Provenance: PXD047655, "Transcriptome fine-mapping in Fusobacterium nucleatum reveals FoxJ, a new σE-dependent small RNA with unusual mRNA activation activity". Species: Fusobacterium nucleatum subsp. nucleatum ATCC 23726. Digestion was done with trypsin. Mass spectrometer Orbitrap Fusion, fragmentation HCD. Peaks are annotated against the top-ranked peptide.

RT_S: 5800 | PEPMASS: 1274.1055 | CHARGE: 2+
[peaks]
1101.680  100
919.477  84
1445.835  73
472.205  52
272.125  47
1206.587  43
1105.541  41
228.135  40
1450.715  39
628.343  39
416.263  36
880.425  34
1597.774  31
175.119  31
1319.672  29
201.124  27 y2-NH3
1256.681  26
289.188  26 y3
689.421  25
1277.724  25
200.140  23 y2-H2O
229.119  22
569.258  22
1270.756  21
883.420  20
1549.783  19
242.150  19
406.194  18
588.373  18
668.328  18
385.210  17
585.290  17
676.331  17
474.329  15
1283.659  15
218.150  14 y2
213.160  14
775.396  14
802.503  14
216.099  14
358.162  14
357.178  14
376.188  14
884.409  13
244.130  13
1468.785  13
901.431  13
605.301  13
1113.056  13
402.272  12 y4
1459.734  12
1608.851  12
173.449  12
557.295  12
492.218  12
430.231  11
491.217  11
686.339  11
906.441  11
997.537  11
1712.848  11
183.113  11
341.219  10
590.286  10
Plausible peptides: {"ASINGTC(cam)SIEGDEFHDIDIAIAAK": "low"}